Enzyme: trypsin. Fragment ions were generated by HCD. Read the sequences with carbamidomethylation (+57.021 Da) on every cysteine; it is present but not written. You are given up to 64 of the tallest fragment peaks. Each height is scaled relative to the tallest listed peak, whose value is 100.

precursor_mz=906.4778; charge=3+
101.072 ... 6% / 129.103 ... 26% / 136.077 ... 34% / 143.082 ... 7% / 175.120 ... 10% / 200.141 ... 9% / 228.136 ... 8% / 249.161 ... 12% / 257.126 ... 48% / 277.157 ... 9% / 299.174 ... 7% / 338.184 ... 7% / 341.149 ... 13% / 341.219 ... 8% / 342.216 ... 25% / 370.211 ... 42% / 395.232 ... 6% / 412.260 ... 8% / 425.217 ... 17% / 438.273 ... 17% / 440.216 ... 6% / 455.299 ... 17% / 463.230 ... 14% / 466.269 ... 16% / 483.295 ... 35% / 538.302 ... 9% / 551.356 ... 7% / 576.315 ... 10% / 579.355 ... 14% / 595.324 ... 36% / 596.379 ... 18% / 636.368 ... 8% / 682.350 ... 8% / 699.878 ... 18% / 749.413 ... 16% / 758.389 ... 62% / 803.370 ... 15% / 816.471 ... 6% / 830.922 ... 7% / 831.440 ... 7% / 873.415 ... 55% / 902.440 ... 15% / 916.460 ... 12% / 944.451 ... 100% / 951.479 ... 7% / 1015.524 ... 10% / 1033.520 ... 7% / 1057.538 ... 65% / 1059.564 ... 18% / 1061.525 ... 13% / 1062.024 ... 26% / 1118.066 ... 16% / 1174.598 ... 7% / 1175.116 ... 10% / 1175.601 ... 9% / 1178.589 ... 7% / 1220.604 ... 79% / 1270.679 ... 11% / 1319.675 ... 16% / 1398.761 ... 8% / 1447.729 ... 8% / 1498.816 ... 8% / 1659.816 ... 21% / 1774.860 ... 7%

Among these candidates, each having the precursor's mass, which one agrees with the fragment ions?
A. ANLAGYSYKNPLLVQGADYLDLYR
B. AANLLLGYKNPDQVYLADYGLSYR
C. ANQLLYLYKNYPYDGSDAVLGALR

B, AANLLLGYKNPDQVYLADYGLSYR.

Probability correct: 99%
Identified fragments:
y1+: 175.120
y2+: 338.184
y3+: 425.217
y4+: 538.302
y5+: 595.324
y6+: 758.389
y7+: 873.415
y8+: 944.451
y9+: 1057.538
y10+: 1220.604
y11+: 1319.675
y12+: 1447.729
y14+: 1659.816
y16++: 951.479
y18++: 1061.525
y19++: 1118.066
y20++: 1174.598
b2+: 143.082
b3+: 257.126
b4+: 370.211
b5+: 483.295
b6+: 596.379
b8+: 816.471
b12+: 1270.679
b13++: 699.878
b14++: 749.413
b5-NH3+: 466.269
b6-NH3+: 579.355
a4+: 342.216
a5+: 455.299
int. NL-CO: 200.141
int. NL: 228.136
int. YL-CO: 249.161
int. YL: 277.157
int. ANL: 299.174
int. PDQ: 341.149
int. NLL: 341.219
int. ANLL: 412.260
int. PDQV: 440.216
int. GYKN: 463.230
imm Q: 101.072
imm Y: 136.077
y18++ M+1: 1062.024